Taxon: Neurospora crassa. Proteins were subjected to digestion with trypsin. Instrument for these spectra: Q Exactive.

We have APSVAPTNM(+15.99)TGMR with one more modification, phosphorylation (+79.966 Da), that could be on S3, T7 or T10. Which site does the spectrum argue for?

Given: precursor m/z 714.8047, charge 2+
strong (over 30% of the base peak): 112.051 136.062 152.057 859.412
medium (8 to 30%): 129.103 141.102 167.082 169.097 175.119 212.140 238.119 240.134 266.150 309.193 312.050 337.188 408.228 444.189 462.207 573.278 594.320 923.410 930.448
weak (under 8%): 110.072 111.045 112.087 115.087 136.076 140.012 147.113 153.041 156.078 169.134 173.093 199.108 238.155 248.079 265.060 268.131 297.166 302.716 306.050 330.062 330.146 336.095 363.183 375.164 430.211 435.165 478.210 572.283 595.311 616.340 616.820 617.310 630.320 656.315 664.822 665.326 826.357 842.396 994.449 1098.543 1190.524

Answer: S3 (APS(+79.97)VAPTNM(+15.99)TGMR). Placement on S3 fits y_8^2 at 462.207, y_8 at 923.410 and y_9 at 994.449; placement on T7 does not. Supporting ion data: y_8^2 at 462.207, y_8 at 923.410 and y_9 at 994.449. Fit: S3, not T10.

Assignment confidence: good
Identified fragments: 859.412 y_8-CH4SO, 923.410 y_8, 238.119 b_3-H3PO4, 337.188 b_4-H3PO4, 141.102 a_2, 175.119 y_1, 462.207 y_8^2, 169.097 b_2, 930.448 y_9-CH4SO, 408.228 b_5-H3PO4, 994.449 y_9, 336.095 b_3, 430.211 y_8-CH4SO^2, 112.087 imm(R-NH3), 435.165 b_4, 363.183 y_3, 826.357 y_7